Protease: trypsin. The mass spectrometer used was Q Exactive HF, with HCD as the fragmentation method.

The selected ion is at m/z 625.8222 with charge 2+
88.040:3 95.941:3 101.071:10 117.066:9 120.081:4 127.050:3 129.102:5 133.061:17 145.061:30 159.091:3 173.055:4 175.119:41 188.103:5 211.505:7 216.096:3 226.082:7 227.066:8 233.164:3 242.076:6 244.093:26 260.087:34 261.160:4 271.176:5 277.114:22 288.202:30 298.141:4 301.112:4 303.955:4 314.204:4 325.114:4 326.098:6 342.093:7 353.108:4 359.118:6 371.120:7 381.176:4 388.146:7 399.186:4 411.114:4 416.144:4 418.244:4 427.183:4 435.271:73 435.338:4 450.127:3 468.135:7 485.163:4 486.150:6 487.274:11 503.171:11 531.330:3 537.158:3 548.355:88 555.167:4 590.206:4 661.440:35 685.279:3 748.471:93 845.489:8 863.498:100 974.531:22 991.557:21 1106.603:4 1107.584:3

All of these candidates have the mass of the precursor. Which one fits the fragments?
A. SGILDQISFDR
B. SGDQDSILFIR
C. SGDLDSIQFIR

It's B: SGDQDSILFIR. For the b and y ions, the match counts are 3 for A, 13 for B and 7 for C.

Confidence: very high, 99%
Fragment assignments: {"y1": 175.119, "y2": 288.202, "y3": 435.271, "y4": 548.355, "y5": 661.440, "y6": 748.471, "y7": 863.498, "y8": 991.557, "b2": 145.061, "b3": 260.087, "b4": 388.146, "b5": 503.171, "b6": 590.206, "y2-NH3": 271.176, "y3-NH3": 418.244, "y4-NH3": 531.330, "y7-H2O": 845.489, "y8-NH3": 974.531, "y8-H2O++": 487.274, "b2-H2O": 127.050, "b3-H2O": 242.076, "b4-NH3": 371.120, "b5-H2O": 485.163, "b5-NH3": 486.150, "b7-H2O": 685.279, "a2": 117.066, "int GD": 173.055, "int DQ-CO": 216.096, "int LF-CO": 233.164, "int DQ": 244.093, "int LF": 261.160, "int GDQ": 301.112, "int DQD": 359.118, "int GDQD": 416.144, "imm. D": 88.040, "imm. Q": 101.071, "imm. F": 120.081}